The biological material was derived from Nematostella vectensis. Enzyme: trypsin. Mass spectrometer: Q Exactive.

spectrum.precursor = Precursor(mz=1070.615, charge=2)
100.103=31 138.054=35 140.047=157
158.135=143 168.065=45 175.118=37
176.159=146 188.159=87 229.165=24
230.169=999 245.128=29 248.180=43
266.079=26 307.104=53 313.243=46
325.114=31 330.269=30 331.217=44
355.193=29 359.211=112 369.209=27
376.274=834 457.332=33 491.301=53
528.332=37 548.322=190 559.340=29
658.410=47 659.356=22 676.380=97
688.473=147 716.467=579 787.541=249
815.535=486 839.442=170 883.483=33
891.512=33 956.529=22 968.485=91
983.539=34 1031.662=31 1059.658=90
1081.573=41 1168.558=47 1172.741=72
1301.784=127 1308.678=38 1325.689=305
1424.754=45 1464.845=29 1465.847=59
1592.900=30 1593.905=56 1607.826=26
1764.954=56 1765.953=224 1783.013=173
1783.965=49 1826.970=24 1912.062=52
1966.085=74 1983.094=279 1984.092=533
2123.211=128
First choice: [TMT6plex]-EK[TMT6plex]VPFIEYQGDK[TMT6plex]
Probability: 99%
Mods: a TMT 6/10/11-plex tag on the N-terminus, a TMT 6/10/11-plex tag on K2 and a TMT 6/10/11-plex tag on K12; Molecular formula: C91[13C]12H161N18[15N]3O27; Theoretical neutral mass: 2139.2184 Da; Bonds covered: 10 of 11; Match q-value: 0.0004; Source protein: Failed axon connections homolog (NEMVEDRAFT_v1g98829, A7RZI7); Location: 46-57; Protein's organism: Nematostella vectensis
Assignments:
100.103=31[unassigned] 138.054=35[unassigned] 140.047=157[unassigned]
158.135=143[unassigned] 168.065=45[unassigned] 175.118=37[unassigned]
176.159=146[unassigned] 188.159=87[unassigned] 229.165=24[unassigned]
230.169=999[cleaved tag] 245.128=29[int(PF)] 248.180=43[unassigned]
266.079=26[unassigned] 307.104=53[unassigned] 313.243=46[unassigned]
325.114=31[unassigned] 330.269=30[unassigned] 331.217=44[a1]
355.193=29[unassigned] 359.211=112[b1] 369.209=27[unassigned]
376.274=834[y1] 457.332=33[int(K[TMT6plex]V)] 491.301=53[y2]
528.332=37[unassigned] 548.322=190[y3] 559.340=29[unassigned]
658.410=47[unassigned] 659.356=22[y4-NH3] 676.380=97[y4]
688.473=147[a2] 716.467=579[b2] 787.541=249[a3]
815.535=486[b3] 839.442=170[y5] 883.483=33[unassigned]
891.512=33[y11++] 956.529=22[unassigned] 968.485=91[y6]
983.539=34[unassigned] 1031.662=31[a5] 1059.658=90[b5]
1081.573=41[y7] 1168.558=47[unassigned] 1172.741=72[b6]
1301.784=127[b7] 1308.678=38[unassigned] 1325.689=305[y9]
1424.754=45[y10] 1464.845=29[b8] 1465.847=59[unassigned]
1592.900=30[b9] 1593.905=56[b9 isotope] 1607.826=26[unassigned]
1764.954=56[b11] 1765.953=224[unassigned] 1783.013=173[unassigned]
1783.965=49[unassigned] 1826.970=24[unassigned] 1912.062=52[unassigned]
1966.085=74[unassigned] 1983.094=279[unassigned] 1984.092=533[unassigned]
2123.211=128[unassigned]